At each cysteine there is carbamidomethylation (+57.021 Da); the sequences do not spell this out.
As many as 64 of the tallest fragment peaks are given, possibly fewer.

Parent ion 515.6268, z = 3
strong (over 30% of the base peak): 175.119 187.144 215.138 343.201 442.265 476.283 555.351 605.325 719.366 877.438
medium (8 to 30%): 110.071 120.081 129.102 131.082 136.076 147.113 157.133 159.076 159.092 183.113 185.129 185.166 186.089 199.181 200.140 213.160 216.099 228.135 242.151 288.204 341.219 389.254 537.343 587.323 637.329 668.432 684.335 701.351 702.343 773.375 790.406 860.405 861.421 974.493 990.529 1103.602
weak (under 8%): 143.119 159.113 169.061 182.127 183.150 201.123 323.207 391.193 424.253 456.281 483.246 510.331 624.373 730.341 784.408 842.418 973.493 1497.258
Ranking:
1) TLQVLLSANESTLR, confident
Modifications: none
Formula: C66H117N19O23
Precursor error: +1.0 ppm
Intensity explained: 78%
Observed mass: 1543.859 Da
Ion assignments: 131.082 is internal-SA-CO, 159.076 is internal-SA, 175.119 is y1, 183.113 is internal-LS-H2O, 185.166 is internal-VL-CO, 186.089 is internal-AN, 187.144 is a2, 200.140 is internal-QV-CO, 201.123 is internal-LS, 213.160 is internal-VL, 215.138 is b2, 228.135 is internal-QV, 242.151 is internal-LQ, 288.204 is y2, 341.219 is internal-LQV, 343.201 is b3, 389.254 is y3, 424.253 is b4-H2O, 442.265 is b4, 476.283 is y4, 537.343 is b5-H2O, 555.351 is b5, 587.323 is y5-H2O, 605.325 is y5, 668.432 is b6, 701.351 is y6-H2O, 702.343 is y6-NH3, 719.366 is y6, 773.375 is y7-NH3, 790.406 is y7, 860.405 is y8-NH3, 877.438 is y8, 973.493 is y9-NH3, 974.493 is y9-NH3 13C, 990.529 is y9, 1103.602 is y10

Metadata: Sample origin: Scophthalmus maximus. The sample: material: liver lipid droplets; time: 48 hours post-injection; treatment: PBS injection (control). The proteins were cleaved with trypsin. Acquisition details: instrument Q Exactive HF, fragmentation HCD.